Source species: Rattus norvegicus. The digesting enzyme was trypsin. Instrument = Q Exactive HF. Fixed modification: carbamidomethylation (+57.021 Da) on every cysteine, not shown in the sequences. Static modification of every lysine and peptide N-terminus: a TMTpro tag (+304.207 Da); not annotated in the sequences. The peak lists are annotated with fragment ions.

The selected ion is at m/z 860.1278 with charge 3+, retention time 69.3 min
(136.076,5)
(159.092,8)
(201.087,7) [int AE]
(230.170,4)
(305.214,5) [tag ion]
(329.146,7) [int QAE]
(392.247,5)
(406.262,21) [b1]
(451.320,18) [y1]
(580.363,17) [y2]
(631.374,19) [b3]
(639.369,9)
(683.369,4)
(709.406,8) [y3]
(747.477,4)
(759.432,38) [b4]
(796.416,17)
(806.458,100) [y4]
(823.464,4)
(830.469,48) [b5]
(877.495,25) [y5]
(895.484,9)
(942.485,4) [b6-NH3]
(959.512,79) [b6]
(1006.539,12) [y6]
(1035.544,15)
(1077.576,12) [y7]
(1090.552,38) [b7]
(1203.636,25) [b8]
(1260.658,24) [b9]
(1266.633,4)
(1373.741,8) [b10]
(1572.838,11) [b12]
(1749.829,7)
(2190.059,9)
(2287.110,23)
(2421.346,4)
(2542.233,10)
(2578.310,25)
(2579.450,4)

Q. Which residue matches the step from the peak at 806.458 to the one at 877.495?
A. The distance between the peaks is 71.037, which fits the residue mass of alanine (A), 71.037.

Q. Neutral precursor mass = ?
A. First m/z − 1.00728, then × 3: 2577.362 Da.

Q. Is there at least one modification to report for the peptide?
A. None.

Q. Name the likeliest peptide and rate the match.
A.
  TPQQAEMLGLQAEAPEEK: 99%